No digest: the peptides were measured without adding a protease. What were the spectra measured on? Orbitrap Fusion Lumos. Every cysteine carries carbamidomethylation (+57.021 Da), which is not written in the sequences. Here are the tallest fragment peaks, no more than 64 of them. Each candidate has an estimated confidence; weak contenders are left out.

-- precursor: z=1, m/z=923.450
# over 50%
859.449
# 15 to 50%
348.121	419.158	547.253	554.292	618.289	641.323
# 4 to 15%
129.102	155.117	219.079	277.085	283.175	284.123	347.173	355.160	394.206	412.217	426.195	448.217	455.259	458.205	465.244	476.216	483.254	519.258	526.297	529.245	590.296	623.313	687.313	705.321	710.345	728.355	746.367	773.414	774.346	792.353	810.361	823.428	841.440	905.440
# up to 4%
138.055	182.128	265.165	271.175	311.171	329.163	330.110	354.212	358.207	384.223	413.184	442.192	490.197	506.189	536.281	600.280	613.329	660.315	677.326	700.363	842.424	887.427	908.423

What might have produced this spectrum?
KAM[Oxidation]EAASSL
ID confidence: confident

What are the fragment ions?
{"b3-CH4SO": 283.175, "b3": 347.173, "b4-CH4SO": 412.217, "b4-H2O": 458.205, "b4": 476.216, "b5-CH4SO": 483.254, "a5": 519.258, "b5-H2O": 529.245, "b5": 547.253, "b6-CH4SO": 554.292, "a6": 590.296, "b6-H2O": 600.280, "b6": 618.289, "b7-CH4SO": 641.323, "y7-CH4SO": 660.315, "a7": 677.326, "b7-H2O": 687.313, "b7": 705.321, "b8-CH4SO": 728.355, "b8-H2O": 774.346, "b8": 792.353, "precursor-CH4SO": 859.449, "precursor-H2O": 905.440}

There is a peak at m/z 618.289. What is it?
What appears at m/z 618.289 is b6, namely the first 6 residues (KAMEAA), charge 1+.

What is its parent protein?
Histone-lysine N-methyltransferase NSD2 (NSD2, O96028, Homo sapiens), residues 573 to 581.

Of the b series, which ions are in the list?
b3, b4, b5, b6, b7 and b8.